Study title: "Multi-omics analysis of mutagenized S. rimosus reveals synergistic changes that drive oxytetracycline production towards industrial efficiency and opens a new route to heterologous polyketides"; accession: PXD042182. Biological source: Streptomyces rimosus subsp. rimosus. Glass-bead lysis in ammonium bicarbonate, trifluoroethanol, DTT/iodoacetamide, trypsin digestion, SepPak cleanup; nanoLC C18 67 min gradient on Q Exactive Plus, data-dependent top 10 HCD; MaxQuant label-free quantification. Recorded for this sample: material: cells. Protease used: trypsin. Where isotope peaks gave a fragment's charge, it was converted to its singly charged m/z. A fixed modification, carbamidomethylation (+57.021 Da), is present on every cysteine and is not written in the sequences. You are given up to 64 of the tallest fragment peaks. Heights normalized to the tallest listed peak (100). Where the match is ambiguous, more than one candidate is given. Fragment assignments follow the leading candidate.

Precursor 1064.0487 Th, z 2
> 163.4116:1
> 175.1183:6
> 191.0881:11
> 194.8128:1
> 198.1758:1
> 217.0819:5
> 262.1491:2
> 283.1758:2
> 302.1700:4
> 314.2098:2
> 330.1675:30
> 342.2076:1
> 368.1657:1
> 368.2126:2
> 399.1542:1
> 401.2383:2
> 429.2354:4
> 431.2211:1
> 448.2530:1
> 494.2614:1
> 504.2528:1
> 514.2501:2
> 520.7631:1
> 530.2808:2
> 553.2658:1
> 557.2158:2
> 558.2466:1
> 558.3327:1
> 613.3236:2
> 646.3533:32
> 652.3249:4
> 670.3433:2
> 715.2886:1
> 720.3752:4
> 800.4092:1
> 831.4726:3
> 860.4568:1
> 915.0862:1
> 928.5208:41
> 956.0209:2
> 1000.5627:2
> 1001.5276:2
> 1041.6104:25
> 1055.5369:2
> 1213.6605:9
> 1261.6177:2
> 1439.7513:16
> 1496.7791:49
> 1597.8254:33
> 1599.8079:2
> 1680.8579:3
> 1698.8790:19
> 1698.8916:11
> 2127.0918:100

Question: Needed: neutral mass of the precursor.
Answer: 2126.083 Da. Working: subtract the proton mass 1.00728 from the m/z, then multiply by 2.

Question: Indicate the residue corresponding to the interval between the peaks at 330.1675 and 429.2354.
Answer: The gap comes to 99.0679. The residue that fits is valine (V), residue mass 99.0684.

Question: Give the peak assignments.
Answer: 2127.0918 prec+; 1496.7791 y15+; 928.5208 y9+; 1597.8254 y16+; 646.3533 y6+; 330.1675 b3+; 1041.6104 y10+; 1698.8790 y17+; 1439.7513 y14+; 1213.6605 y12+; 175.1183 y1+; 217.0819 b2+; 720.3752 y14++; 429.2354 b4+; 302.1700 a3+; 1680.8579 y17-H2O+; 831.4726 y8+; 262.1491 y2+; 283.1758 PGK internal; 401.2383 a4+; 956.0209 y19++; 530.2808 b5+; 1055.5369 prec-NH3++; 314.2098 LVT internal; 613.3236 b6-H2O+; 670.3433 b7-H2O+; 448.2530 y4+; 431.2211 y4-NH3+; 399.1542 PEGD internal

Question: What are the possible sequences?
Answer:
1. TDLVTTGPEGDLPGKPTSVSR (confidence 99%)

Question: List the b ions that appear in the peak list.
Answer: b2, b3, b4 and b5.

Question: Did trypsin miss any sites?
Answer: No.